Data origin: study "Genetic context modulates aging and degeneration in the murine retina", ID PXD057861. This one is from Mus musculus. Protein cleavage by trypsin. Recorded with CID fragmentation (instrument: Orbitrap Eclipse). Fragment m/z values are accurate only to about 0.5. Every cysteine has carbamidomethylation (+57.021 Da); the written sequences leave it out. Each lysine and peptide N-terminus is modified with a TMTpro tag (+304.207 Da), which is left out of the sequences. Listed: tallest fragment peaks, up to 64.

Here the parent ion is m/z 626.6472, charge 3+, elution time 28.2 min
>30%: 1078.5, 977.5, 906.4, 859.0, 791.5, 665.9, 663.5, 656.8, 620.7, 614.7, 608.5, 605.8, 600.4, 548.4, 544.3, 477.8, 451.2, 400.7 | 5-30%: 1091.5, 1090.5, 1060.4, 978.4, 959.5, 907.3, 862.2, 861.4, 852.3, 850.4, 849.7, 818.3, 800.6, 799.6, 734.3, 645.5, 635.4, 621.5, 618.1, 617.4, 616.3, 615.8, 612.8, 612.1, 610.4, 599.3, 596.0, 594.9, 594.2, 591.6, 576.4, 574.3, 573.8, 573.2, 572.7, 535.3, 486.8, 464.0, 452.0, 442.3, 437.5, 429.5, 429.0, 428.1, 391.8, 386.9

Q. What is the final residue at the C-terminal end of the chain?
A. Arginine, i.e. R.

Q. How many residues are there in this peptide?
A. 16 residues in total.

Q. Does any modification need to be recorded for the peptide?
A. No, nothing to report.

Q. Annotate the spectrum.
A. 548.4 [y5], 734.3 [y7 +AD], 791.5 [y8 +G], 906.4 [y9 +D], 977.5 [y10 +A], 1078.5 [y11 +T], 576.4 [b3 +TGL], 800.6 [b5 +SH], 400.7 [b5++], 451.2 [b6++ +T], 486.8 [b7++ +A], 544.3 [b8++ +D], 572.7 [b9++ +G], 665.9 [b11++ +AD], 852.3 [b15++], 959.5 [y10-H2O], 645.5 [b4-H2O], 635.4 [a4], 599.3 [y12-H2O++ or b10-H2O++], 608.5 [y12++ or b10++], 663.5 [b4 or y6], 620.7 [parent-H2O+++], 907.3 [y9 isotope], 978.4 [y10 isotope]

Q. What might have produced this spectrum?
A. TGLSHTADGADGQTSR
Confidence: confident, 99%
Competing matches: none in contention

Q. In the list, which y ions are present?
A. y5, y7, y8, y9, y10 and y11.

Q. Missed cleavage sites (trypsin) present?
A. None present.